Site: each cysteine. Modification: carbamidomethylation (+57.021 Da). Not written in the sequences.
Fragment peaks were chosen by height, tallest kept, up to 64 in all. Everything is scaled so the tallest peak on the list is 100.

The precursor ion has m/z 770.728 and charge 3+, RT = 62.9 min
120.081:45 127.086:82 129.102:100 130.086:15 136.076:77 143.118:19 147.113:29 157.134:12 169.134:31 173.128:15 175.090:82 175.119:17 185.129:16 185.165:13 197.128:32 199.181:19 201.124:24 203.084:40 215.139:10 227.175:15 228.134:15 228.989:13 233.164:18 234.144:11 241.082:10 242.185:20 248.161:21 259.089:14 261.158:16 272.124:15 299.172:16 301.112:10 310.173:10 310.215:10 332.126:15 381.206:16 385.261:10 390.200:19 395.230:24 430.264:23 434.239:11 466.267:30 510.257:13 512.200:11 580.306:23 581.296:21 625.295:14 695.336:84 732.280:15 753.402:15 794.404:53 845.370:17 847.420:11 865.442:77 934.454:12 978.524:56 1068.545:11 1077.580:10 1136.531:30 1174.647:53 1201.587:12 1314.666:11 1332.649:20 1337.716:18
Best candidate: AMEEDGVLKYPVIAVN[Deamidated]NAFTK
Match confidence: low
Next best: AMEEDGVLKYPVIAVNN[Deamidated]AFTK, low
Neutral mass: 2309.162 Da
Fragment matches (top candidate):
| m/z | ion |
|---|---|
| 147.113 | y1 |
| 248.161 | y2 |
| 395.230 | y3 |
| 466.267 | y4 |
| 580.306 | y5 |
| 695.336 | y6 |
| 794.404 | y7 |
| 865.442 | y8 |
| 978.524 | y9 |
| 1174.647 | y11 |
| 1337.716 | y12 |
| 203.084 | b2 |
| 332.126 | b3 |
| 732.280 | b7 |
| 845.370 | b8 |
| 1136.531 | b10 |
| 1332.649 | b12 |
| 129.102 | y1-H2O |
| 130.086 | y1-NH3 |
| 175.090 | a2 |
| 157.134 | internal-IA-CO |
| 169.134 | internal-PV-CO |
| 185.129 | internal-IA |
| 197.128 | internal-PV |
| 242.185 | internal-LK |
| 272.124 | internal-DGV |
| 301.112 | internal-N[Deamidated]NA |
| 120.081 | imm(F) |
| 136.076 | imm(Y) |

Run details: Sample conditions: organism: Metallosphaera javensis and Candidatus Micrarchaeota ARM-1; material: whole cells; treatment: co-culture with symbiont ARM-1. Cleaved with trypsin. Precursors were fragmented using HCD; instrument: Orbitrap Exploris 480.